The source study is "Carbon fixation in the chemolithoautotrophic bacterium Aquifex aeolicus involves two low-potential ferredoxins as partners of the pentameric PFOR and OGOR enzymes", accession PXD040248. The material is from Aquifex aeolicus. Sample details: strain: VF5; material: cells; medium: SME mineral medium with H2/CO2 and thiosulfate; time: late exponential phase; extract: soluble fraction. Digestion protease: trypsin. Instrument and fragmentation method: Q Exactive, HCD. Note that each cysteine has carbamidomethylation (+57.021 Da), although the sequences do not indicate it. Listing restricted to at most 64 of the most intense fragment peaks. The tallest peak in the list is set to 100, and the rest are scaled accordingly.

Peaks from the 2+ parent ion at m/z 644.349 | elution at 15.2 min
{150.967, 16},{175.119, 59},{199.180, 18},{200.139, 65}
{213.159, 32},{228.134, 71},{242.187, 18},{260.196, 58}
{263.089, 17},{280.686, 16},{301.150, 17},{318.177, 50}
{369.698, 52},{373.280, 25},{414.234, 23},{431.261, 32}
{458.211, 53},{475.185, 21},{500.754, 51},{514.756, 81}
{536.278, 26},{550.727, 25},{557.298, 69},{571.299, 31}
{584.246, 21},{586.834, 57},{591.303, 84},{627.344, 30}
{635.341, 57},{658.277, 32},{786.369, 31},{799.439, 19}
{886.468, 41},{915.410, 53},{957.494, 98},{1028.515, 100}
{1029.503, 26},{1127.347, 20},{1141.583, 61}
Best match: DREQEKEIIK - 99%
Modifications: none
Molecular formula: C54H94N16O20
Theoretical neutral mass: 1286.6830 Da
Share of listed intensity explained: 34%
Bond coverage: 6 of 9
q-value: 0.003
Organism: Aquifex aeolicus
Residues the ladder does not order: R2-E5
Fragment matches: b8++ = 514.756 | b9 = 1141.583 | y2 = 260.196 | y9++ = 586.834 | precursor-H2O++ = 635.341 | b7 = 915.410 | b7++ = 458.211 | b5 = 658.277 | b6 = 786.369 | b9++ = 571.299 | y3 = 373.280 | y2-H2O = 242.187